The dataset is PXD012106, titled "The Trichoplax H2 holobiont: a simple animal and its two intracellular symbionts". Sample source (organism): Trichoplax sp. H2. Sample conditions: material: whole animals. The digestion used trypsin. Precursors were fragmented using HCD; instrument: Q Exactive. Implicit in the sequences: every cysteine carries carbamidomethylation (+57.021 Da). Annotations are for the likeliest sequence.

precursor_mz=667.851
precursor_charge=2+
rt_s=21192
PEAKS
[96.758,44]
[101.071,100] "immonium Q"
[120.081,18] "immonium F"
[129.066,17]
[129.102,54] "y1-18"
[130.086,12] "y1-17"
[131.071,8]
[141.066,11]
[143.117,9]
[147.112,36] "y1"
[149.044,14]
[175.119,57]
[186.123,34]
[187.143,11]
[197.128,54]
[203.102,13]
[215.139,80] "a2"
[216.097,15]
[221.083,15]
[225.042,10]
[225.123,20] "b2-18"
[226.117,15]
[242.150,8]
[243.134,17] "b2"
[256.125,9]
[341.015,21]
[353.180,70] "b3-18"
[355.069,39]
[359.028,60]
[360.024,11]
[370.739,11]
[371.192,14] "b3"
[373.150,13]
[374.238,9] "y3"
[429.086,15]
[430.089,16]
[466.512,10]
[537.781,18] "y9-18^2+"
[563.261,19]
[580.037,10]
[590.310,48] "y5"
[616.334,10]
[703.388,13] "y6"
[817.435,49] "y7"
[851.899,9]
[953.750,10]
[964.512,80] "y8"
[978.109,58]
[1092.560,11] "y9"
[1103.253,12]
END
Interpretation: ELQFNLSENLK [99%]
Molecular formula: C59H95N15O20; Intensity explained: 49%; Bonds covered: 7 of 10; Precursor neutral mass: 1333.687 Da; Order not fixed by the main ion series: E1-L2, S7-E8, N9-L10